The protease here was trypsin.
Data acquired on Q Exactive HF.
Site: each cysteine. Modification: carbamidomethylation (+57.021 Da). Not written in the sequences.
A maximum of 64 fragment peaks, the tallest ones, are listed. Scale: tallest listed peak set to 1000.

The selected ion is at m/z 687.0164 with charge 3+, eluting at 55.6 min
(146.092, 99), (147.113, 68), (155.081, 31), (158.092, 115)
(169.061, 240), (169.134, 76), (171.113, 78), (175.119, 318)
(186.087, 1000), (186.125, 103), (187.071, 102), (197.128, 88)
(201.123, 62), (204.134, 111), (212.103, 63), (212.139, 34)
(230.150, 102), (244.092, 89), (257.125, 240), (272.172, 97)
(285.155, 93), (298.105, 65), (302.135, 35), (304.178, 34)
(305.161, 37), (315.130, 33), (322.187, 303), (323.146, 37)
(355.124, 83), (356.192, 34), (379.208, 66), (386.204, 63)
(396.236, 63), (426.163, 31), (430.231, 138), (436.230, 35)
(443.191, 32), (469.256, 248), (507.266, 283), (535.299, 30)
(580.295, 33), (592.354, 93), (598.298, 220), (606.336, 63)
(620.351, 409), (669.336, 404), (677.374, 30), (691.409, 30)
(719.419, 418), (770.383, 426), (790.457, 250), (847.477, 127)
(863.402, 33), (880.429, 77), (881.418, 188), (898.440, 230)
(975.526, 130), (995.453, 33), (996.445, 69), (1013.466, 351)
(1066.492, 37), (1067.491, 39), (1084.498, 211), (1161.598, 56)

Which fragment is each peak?
y1-NH3 = 158.09; internal VA = 171.11; y1 = 175.12; internal GQ = 186.09; internal AD = 187.07; internal DQ = 244.09; internal AGQ = 257.13; internal TAE = 302.14; b3-H2O = 304.18; y2-NH3 = 305.16; internal QAD = 315.13; b3 = 322.19; internal HGQ = 323.15; internal VAGQ = 356.19; b4 = 379.21; internal LHGQ = 436.23; internal QADQ = 443.19; y3 = 469.26; b5 = 507.27; a6 = 592.35; y4 = 598.30; b6 = 620.35; y5 = 669.34; b7 = 719.42; y6 = 770.38; b8 = 790.46; b9 = 847.48; y7-H2O = 880.43; y7-NH3 = 881.42; y7 = 898.44; y8-H2O = 995.45; y8-NH3 = 996.45; y8 = 1013.47; y9-H2O = 1066.49; y9-H2O M+1 = 1067.49; y9 = 1084.50; b12 = 1161.60

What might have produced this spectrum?
ALHGQIVAGQADQTAEFFR
Posterior probability: 99%
Also possible: n/a

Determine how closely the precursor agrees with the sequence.
The calculated m/z is 687.0167, so the error is -0.4 ppm.

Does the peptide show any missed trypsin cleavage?
Count: 0.